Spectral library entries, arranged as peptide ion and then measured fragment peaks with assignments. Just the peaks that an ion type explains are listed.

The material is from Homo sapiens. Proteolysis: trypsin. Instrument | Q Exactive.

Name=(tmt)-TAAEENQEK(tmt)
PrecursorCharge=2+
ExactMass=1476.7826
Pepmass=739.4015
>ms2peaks
230.17(100%) "tag ion"
331.22(27%) "b1"
376.27(26%) "y1"
602.33(22%) "b4"
402.25(22%) "b2"
473.29(16%) "b3"
731.38(15%) "b5"
303.22(14%) "a1"
845.42(11%) "b6"
747.42(10%) "y4"
505.32(10%) "y2"
374.26(8%) "a2"
973.48(8%) "b7"
633.38(8%) "y3"
876.46(8%) "y5"
445.30(6%) "a3"
384.24(6%) "b2-18"
1147.58(6%) "y8"
1076.54(5%) "y7"
703.38(5%) "a5"
1102.52(5%) "b8"
730.39(5%) "prec-18^2+"
574.34(5%) "a4"
1005.50(4%) "y6"
616.35(4%) "y3-17"
945.49(3%) "a7"
487.31(3%) "y2-18"
817.42(2%) "a6"
143.08(2%) "AA internal"
859.43(2%) "y5-17"
858.45(2%) "y5-18"
201.09(2%) "AE internal"
372.15(2%) "ENQ internal"
Reliability: very strong, 99%

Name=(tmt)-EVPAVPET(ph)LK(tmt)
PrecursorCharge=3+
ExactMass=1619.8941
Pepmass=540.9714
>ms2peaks
376.27(100%) "y1"
626.37(79%) "b4"
458.28(71%) "b2"
359.21(69%) "b1"
230.17(59%) "tag ion"
489.36(38%) "y2"
701.44(37%) "y4-98"
598.37(31%) "a4"
572.40(29%) "y3-98"
555.33(26%) "b3"
199.11(24%) "PE-28 internal"
430.28(22%) "a2"
725.44(21%) "b5"
697.44(18%) "a5"
798.49(18%) "y5-98"
331.22(17%) "a1"
399.75(14%) "y5-98^2+"
227.10(13%) "PE internal"
169.13(5%) "VP-28 internal"
197.13(4%) "VP internal"
359.25(4%) "y1-17"
169.10(3%) "PA internal"
Reliability: very strong, 99%

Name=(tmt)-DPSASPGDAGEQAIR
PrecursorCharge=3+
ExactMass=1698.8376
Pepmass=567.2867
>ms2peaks
345.20(100%) "b1"
744.40(61%) "y7"
600.32(56%) "b4"
175.12(54%) "y1"
916.45(51%) "y9"
529.28(51%) "b3"
270.11(49%) "PGD internal"
673.36(49%) "y6"
572.32(47%) "a4"
687.35(36%) "b5"
230.17(30%) "tag ion"
487.30(26%) "y4"
659.35(25%) "a5"
669.34(24%) "b5-18"
511.27(23%) "b3-18"
501.29(21%) "a3"
859.42(19%) "y8"
1013.50(16%) "y10"
155.08(14%) "PG internal"
158.09(12%) "y1-17"
187.07(11%) "DA internal"
359.24(11%) "y3"
386.17(11%) "AGEQ internal"
442.25(10%) "b2"
315.13(10%) "GEQ internal"
616.34(9%) "y5"
341.14(8%) "PGDA internal"
582.31(8%) "b4-18"
157.10(7%) "PS-28 internal"
288.20(7%) "y2"
240.10(7%) "EQ-18 internal"
271.18(7%) "y2-17"
185.09(7%) "PS internal"
470.27(6%) "y4-17"
159.08(6%) "SA internal"
258.11(6%) "EQ internal"
898.44(6%) "y9-18"
342.21(5%) "y3-17"
242.11(4%) "SPG internal"
167.08(4%) "PS-18 internal"
357.14(4%) "SPGD internal"
313.15(4%) "ASPG internal"
141.07(4%) "SA-18 internal"
244.09(4%) "GDA internal"
Reliability: very strong, 99%